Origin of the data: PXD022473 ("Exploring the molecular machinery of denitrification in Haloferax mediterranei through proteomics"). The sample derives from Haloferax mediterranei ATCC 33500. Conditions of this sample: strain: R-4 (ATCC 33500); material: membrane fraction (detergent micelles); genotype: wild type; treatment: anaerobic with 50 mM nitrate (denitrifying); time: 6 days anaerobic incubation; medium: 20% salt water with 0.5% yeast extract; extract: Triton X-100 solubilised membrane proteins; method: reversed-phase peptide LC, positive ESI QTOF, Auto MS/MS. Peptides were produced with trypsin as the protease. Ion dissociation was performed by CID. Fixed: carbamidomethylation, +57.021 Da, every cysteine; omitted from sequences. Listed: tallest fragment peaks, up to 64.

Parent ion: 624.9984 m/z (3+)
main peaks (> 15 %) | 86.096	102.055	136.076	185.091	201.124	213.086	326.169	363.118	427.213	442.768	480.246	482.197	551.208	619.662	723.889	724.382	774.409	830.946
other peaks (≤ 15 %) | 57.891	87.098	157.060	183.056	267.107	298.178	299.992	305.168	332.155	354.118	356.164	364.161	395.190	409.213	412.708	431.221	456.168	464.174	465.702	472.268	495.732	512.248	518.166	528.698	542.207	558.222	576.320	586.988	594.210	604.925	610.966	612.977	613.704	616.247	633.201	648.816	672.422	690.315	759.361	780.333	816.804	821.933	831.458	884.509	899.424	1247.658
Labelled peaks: 884.509 (y8), 442.768 (y8²⁺), 1247.658 (y11 +PHE), 723.889 (y13²⁺ +AQ), 774.409 (y14²⁺ +T), 830.946 (y15²⁺ +L), 213.086 (b2 +DP), 326.169 (b3 +L), 427.213 (b4 +T), 821.933 (y15-H2O²⁺), 409.213 (b4-H2O), 480.246 (b5-H2O), 648.816 (b12-H2O²⁺), 185.091 (a2), 298.178 (a3), 267.107 (int HE), 364.161 (int PHE), 86.096 (immonium L/I), 102.055 (immonium E), 87.098 (immonium L/I+i)
Plausible peptides:
  DPLTAQPHEPDISALLR - 0.90
Mods: none
Mass error: -0.4 ppm
Bond coverage: 5 of 16
Protein: Methylglyoxal synthase (mgsA, I3R2W1)
Taxon: Haloferax mediterranei